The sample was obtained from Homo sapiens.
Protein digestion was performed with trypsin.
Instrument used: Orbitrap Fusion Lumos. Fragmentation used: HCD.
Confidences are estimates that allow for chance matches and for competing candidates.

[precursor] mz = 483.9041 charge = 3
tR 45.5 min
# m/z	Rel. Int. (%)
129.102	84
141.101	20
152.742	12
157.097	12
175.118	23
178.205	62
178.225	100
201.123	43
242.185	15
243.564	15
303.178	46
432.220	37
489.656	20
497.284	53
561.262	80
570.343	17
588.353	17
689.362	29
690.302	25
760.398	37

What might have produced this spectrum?
K(+114.04)LFADAEEEQR
How sure: almost certain, 99%

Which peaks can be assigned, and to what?
- 175.118: y1
- 303.178: y2
- 432.220: y3
- 561.262: y4
- 689.362: b5
- 690.302: y5
- 760.398: b6

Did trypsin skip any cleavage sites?
Missed cleavages: none.

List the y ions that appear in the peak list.
y1, y2, y3, y4 and y5.

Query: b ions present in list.
b5 and b6.